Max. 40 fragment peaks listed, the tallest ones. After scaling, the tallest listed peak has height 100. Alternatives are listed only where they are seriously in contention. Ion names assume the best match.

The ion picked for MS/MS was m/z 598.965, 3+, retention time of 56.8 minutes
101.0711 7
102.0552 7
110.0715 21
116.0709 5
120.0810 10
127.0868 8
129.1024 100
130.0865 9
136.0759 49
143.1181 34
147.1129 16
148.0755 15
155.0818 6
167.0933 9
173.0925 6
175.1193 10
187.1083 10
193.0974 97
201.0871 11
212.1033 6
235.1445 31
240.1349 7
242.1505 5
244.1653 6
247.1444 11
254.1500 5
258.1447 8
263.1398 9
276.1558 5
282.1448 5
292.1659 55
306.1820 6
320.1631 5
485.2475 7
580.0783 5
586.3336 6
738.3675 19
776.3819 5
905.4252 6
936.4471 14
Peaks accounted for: 129.10 = y1-H2O, 193.10 = a1, 292.17 = a2, 136.08 = imm(Y), 738.37 = y12(2+), 147.11 = y1, 201.09 = int. AE, 130.09 = y1-NH3, 258.14 = y2-H2O, 102.06 = imm(E), 173.09 = int. AE-CO, 905.43 = y7, 320.16 = b2, 276.16 = y2, 776.38 = y6
First choice: (cam)-YVAEIEKEKEENEK, probability 0.35

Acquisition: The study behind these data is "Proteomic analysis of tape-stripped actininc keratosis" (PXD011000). The sample derives from Homo sapiens. Sample conditions: material: skin stratum corneum (tape strip); clinical group: actinic keratosis lesion. Proteolytic enzyme: trypsin. Instrument: Q Exactive, HCD.